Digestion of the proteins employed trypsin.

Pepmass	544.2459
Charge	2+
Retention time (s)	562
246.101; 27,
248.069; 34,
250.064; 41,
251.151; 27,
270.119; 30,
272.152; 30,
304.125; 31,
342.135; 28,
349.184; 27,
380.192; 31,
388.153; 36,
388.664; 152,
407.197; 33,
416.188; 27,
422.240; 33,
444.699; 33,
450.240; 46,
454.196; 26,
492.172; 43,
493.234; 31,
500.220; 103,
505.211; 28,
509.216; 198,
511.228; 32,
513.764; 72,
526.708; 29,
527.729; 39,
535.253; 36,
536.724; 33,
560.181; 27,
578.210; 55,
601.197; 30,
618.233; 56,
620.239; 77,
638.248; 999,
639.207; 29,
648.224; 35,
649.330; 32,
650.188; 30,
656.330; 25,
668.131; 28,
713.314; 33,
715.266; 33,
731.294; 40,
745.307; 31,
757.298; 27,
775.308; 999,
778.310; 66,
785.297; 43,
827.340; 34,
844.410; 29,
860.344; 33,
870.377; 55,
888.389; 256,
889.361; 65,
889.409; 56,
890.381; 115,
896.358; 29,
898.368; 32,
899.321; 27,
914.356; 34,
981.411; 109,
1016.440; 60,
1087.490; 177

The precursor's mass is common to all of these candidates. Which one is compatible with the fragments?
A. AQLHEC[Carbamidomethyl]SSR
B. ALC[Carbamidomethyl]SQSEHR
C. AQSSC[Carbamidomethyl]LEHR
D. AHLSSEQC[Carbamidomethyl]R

A (AQLHEC[Carbamidomethyl]SSR). Count the b and y ions that match: 8 for A, 1 for B, 3 for C and 1 for D.

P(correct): 99%
Peaks accounted for:
y3 +SSR: 349.184
y4 +C[Carbamidomethyl]: 509.216
y5 +E: 638.248
y6 +H: 775.308
y6++: 388.153
y7 +L: 888.389
y7++: 444.699
y8 +Q: 1016.440
b4: 450.240
y4-H2O++: 246.101
y5-H2O: 620.239
y6-H2O: 757.298
y7-H2O: 870.377
y8-NH3++: 500.220
b8-NH3: 896.358
prec: 1087.490
C[Carbamidomethyl]S internal: 248.069